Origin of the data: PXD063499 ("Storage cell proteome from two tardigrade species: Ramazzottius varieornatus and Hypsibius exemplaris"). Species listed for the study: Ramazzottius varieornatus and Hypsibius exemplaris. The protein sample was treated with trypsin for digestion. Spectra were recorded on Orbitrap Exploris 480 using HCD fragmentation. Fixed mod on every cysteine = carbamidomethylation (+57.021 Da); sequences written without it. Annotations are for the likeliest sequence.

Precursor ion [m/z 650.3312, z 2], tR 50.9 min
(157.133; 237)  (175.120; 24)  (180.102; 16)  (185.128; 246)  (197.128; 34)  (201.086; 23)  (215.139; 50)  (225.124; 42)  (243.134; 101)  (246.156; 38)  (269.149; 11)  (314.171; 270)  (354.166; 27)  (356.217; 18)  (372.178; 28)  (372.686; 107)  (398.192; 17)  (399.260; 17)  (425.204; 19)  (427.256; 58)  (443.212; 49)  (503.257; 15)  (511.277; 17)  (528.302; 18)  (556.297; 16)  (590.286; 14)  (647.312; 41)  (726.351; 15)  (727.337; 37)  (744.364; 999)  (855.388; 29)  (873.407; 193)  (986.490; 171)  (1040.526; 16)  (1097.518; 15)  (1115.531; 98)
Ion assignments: 175.120 (y1 +R) | 246.156 (y2 +A) | 503.257 (y4 +QE) | 590.286 (y5 +S) | 647.312 (y6 +G) | 744.364 (y7 +P) | 372.686 (y7²⁺) | 873.407 (y8 +E) | 986.490 (y9 +L) | 1115.531 (y10 +E) | 185.128 (b2 +AL) | 314.171 (b3 +E) | 427.256 (b4 +L) | 556.297 (b5 +E) | 726.351 (y7-H2O) | 727.337 (y7-NH3) | 855.388 (y8-H2O) | 1097.518 (y10-H2O) | 157.133 (a2) | 399.260 (a4) | 528.302 (a5) | 201.086 (internal EA) | 215.139 (internal LE-CO) | 225.124 (internal LE-H2O) | 243.134 (internal LE) | 354.166 (internal ELE-H2O) | 356.217 (internal LEL) | 372.178 (internal ELE)
Interpretation: ALELEPGSQEAR
Confidence: 0.99
Elemental formula: C54H90N16O21
Calculated monoisotopic mass: 1298.6466 Da
Share of listed intensity explained: 94%
Cleavages seen: 9 of 11
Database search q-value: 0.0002
Protein: Stress-induced-phosphoprotein 1 (RvY_09534-1, A0A1D1V9N3)
Protein positions: 487-498
Taxon: Ramazzottius varieornatus
Neutral mass: 1298.648 Da
Residues whose order the peaks leave open: A1-L2, Q9-E10